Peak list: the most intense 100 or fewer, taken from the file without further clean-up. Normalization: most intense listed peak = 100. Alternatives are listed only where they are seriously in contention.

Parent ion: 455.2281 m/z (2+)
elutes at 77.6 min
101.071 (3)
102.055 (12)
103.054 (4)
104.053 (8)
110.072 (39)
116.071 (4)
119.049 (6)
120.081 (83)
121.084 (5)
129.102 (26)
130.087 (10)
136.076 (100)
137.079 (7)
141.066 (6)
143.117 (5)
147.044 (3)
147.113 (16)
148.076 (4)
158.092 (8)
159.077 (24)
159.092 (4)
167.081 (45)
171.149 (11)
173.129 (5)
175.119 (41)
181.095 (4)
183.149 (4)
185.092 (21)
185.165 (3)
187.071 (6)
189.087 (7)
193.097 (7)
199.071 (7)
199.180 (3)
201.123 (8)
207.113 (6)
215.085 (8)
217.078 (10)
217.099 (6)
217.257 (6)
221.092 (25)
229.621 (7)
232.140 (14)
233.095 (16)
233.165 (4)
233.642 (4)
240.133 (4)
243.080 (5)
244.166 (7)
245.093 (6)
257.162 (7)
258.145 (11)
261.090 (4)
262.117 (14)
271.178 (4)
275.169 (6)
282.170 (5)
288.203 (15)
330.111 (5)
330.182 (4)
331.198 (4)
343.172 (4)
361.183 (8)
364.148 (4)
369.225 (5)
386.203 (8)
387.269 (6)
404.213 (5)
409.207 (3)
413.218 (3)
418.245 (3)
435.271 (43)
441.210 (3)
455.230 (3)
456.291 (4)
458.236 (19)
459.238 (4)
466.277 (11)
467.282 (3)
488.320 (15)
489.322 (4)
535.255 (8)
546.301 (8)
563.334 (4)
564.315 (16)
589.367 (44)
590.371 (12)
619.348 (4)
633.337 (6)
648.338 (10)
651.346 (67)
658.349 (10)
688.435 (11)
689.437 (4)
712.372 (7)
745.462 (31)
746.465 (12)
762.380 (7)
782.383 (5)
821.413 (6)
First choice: FNLMEQK - fairly high, 95%
PTMs: none
Calculated monoisotopic mass: 908.4426 Da
Explained intensity: 21%
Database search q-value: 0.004
Protein match: Beta-adducin (ADD2, P35612)
Position in protein: 45-51
Organism: Homo sapiens
Order not shown by the fragments: none
Peaks accounted for: imm(Q) = 101.071, imm(E) = 102.055, imm(M) = 104.053, imm(F) = 120.081, imm(F) isotope = 121.084, y1-18 = 129.102, y1-17 = 130.087, y1 = 147.113, b2-17 = 245.093, y2-18 = 257.162, y2-17 = 258.145, b2 = 262.117, y2 = 275.169, y3-18 = 386.203, y3 = 404.213, parent(2+) = 455.230, y4 = 535.255, y5 = 648.338, y6 = 762.380

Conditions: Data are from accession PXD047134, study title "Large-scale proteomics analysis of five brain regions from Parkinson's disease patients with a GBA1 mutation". Organism(s): Homo sapiens. Experimental condition: material: brain tissue; clinical group: idiopathic Parkinson's disease. enzyme=trypsin. The mass spectrometer used was Q Exactive HF, with HCD as the fragmentation method.